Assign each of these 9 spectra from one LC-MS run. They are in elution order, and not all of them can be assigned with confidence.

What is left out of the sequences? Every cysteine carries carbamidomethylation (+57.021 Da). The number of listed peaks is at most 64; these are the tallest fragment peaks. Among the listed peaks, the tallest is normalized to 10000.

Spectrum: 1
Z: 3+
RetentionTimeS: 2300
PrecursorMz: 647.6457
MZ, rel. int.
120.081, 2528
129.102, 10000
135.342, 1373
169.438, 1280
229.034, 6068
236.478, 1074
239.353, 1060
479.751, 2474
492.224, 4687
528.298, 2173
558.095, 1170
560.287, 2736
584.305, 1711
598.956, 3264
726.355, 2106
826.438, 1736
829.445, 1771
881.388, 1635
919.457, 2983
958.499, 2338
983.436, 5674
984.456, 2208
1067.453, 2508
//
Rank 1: KVRDTTQEPCGRLSFM(+15.99) (0.60)
Peak assignments:
120.08 → immonium F
479.75 → b8^2
492.22 → y8^2
726.36 → y6
829.45 → b7
958.50 → b8
983.44 → y8

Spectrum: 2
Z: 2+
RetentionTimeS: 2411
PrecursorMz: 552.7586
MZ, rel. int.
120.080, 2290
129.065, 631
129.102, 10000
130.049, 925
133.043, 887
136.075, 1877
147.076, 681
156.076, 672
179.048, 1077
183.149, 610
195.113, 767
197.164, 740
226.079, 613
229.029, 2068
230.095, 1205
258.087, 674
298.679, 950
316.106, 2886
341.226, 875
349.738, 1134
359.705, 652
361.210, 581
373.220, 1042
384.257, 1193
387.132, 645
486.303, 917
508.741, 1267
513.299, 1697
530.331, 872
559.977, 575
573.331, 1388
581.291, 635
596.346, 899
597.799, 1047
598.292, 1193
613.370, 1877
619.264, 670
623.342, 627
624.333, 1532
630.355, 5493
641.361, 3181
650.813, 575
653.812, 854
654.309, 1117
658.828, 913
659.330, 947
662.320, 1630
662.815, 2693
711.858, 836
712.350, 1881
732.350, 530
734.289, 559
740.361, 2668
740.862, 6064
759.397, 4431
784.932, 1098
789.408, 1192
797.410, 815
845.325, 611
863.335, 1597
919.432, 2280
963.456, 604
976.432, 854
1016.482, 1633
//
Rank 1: KIEDFGVHC (0.90)
Explained intensity: 12%
Peak assignments:
120.08 → immonium F
133.04 → immonium C(cam)
179.05 → y1
316.11 → y2
619.26 → y5
734.29 → y6
789.41 → b7
845.33 → y7-18
863.34 → y7
Probable co-eluting peptide: KAALEQPCEGSLTRP (3+), giving y3 373.22, b4 384.26, y4 486.30, b5 513.30, y5 573.33, y6 630.36, b6 641.36, y7 759.40, y8 919.43, y9 1016.48

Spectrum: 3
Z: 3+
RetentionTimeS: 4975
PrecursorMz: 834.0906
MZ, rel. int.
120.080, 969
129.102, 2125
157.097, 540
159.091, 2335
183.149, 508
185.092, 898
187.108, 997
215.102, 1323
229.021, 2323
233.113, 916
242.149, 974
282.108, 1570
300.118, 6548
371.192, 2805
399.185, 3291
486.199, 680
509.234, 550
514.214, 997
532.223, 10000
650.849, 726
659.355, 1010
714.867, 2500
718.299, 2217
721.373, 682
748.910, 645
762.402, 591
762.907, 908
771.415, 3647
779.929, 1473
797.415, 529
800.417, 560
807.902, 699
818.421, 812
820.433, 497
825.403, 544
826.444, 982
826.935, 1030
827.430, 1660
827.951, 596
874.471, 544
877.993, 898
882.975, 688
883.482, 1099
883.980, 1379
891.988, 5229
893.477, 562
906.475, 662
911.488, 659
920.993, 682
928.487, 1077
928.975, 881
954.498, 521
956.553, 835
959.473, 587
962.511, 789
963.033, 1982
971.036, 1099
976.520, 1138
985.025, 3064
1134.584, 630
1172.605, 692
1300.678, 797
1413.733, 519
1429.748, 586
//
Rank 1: KTTGARVELSEQQLQLWPSDVD (0.90)
Explained intensity: 69%
Peak assignments:
157.10 → b3-18^2
159.09 → immonium W
185.09 → int PS
215.10 → y2-18
233.11 → y2
242.15 → int QL
282.11 → int PSD-18
300.12 → int PSD
371.19 → b4-17
399.19 → int PSDV
486.20 → int WPSD
514.21 → y5-18
532.22 → y5
650.85 → b12^2
714.87 → b13^2
718.30 → y6
762.40 → b14-18^2
762.91 → b14-17^2
771.42 → b14^2
826.44 → b8-17
826.94 → b15-17^2
827.43 → b15-17^2 13C
882.98 → b16-18^2
883.48 → b16-17^2
883.98 → b16-17^2 13C
891.99 → b16^2
956.55 → b9
976.52 → b17-17^2
985.03 → b17^2
1134.58 → b20^2
1172.61 → b11
1300.68 → b12

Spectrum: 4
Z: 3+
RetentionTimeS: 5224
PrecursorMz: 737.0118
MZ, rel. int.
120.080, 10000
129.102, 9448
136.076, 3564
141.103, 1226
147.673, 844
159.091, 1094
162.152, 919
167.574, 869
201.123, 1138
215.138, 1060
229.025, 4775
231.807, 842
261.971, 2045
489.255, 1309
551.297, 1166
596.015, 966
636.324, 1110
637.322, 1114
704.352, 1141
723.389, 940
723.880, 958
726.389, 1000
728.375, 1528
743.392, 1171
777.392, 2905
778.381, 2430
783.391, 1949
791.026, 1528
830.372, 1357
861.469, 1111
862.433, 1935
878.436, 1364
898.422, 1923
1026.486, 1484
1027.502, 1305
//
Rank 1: KFFQPTEM(+15.99)ASQDFFQRW (0.90)
Explained intensity: 31%
Peak assignments:
120.08 → immonium F
159.09 → immonium W
489.26 → y3
551.30 → b4
636.32 → y4
783.39 → y5
878.44 → b7
898.42 → y6
1026.49 → y7

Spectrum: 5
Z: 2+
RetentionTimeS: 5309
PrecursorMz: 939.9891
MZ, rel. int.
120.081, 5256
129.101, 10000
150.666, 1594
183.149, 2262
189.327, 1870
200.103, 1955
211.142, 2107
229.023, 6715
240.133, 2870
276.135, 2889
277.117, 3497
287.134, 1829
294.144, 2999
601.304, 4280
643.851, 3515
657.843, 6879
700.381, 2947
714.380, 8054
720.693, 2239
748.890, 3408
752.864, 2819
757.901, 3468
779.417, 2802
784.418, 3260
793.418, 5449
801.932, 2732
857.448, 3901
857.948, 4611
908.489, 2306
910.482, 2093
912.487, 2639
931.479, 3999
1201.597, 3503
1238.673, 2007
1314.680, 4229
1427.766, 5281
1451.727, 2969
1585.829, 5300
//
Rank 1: KEAVSQRLCELLSAQF (0.90)
Explained intensity: 64%
Peak assignments:
120.08 → immonium F
200.10 → int AQ
240.13 → b2-18
276.14 → y2-18
277.12 → y2-17
287.13 → int SAQ
294.14 → y2
601.30 → b10^2
657.84 → b11^2
714.38 → b12^2
748.89 → b13-18^2
757.90 → b13^2
784.42 → b14-18^2
793.42 → b14^2
857.45 → b15^2
857.95 → b15^2 13C
931.48 → p-17^2
1201.60 → b10
1314.68 → b11
1427.77 → b12
1451.73 → y12
1585.83 → b14

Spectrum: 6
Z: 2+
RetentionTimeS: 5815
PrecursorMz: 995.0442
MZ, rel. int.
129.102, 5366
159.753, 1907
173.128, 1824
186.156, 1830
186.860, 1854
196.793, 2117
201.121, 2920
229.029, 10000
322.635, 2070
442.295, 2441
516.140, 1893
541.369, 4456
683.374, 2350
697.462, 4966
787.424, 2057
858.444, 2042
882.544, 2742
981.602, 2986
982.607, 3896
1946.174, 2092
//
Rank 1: KITVVGVGQVGM(+15.99)ACAISILG (0.90)
Explained intensity: 28%
Peak assignments:
442.30 → b4
541.37 → b5
697.46 → b7
882.54 → b9
981.60 → b10

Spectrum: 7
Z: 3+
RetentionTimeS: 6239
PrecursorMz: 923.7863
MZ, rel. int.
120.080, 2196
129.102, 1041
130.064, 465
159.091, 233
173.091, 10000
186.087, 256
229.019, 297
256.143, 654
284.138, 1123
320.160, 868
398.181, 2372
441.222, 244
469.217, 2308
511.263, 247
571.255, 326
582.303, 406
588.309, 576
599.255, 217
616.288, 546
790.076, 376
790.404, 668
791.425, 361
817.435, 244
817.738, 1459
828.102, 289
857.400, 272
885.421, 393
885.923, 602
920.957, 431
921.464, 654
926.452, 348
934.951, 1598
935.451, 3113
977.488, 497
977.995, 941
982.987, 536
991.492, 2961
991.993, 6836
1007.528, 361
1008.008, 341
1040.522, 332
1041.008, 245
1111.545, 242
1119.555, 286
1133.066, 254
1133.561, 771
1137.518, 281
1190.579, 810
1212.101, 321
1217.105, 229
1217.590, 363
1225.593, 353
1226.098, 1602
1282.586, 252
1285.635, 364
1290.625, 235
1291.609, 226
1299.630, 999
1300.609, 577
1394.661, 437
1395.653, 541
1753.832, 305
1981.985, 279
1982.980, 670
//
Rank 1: KTSASIGSLCADARMYGVLPWNAFPG (0.60)
Peak assignments:
120.08 → immonium F
159.09 → immonium W
173.09 → y2
320.16 → y3
398.18 → int PWN
469.22 → int PWNA
511.26 → int LPWN
616.29 → int PWNAF
885.42 → b17^2
885.92 → b17^2 13C
926.45 → b18-17^2
934.95 → b18^2
935.45 → b18^2 13C
982.99 → b19-17^2
991.49 → b19^2
991.99 → b19^2 13C
1040.52 → y10-17
1133.07 → b21^2
1225.59 → b23^2
1290.63 → b24-17^2
1981.99 → b19

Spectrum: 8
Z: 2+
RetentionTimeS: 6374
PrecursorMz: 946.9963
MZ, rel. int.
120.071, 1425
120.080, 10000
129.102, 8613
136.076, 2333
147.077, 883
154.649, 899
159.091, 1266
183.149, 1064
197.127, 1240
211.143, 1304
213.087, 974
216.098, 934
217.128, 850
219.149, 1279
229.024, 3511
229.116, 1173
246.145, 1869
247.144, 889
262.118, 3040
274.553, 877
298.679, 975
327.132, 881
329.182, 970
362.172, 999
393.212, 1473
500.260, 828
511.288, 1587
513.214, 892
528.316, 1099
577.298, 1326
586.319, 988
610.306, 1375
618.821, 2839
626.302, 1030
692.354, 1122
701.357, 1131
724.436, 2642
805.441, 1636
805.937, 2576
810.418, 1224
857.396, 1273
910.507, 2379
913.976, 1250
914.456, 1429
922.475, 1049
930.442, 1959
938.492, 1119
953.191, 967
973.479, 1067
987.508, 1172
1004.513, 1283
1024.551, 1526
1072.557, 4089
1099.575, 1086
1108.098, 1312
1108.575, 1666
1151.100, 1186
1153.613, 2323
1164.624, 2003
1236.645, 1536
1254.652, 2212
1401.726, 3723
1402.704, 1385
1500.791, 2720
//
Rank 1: KATLNPVWNETFVFNL (0.99)
Explained intensity: 40%
Peak assignments:
120.08 → immonium F
159.09 → immonium W
229.12 → y2-17
246.15 → y2
329.18 → int TLN
393.21 → y3
511.29 → b5-17
528.32 → b5
577.30 → b10^2
618.82 → b11-18^2
692.35 → b12-18^2
701.36 → b12^2
724.44 → b7
910.51 → b8
938.49 → p-17^2
1024.55 → b9
1153.61 → b10
1236.65 → b11-18
1254.65 → b11
1401.73 → b12
1500.79 → b13

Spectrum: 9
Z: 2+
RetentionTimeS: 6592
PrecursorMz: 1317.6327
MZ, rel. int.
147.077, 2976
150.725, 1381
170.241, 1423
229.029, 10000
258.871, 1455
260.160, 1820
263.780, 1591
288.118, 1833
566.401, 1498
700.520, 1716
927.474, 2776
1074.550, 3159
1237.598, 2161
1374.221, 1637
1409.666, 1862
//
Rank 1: KASDSPIDLFYGDFFGDISEAVIQ (0.90)
Explained intensity: 44%
Peak assignments:
147.08 → y1
260.16 → y2
288.12 → int SEA
927.47 → b9
1074.55 → b10
1237.60 → b11
1409.67 → b13

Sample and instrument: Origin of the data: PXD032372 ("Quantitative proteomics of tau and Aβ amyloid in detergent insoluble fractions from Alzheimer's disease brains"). Species of origin: Homo sapiens. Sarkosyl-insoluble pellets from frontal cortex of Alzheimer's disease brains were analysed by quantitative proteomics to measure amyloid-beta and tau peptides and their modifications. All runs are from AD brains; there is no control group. Sample details: material: frontal cortex; clinical group: Alzheimer's disease. Digested with Lys-N. The fragmentation method was HCD, and the measurements were made on Orbitrap Eclipse.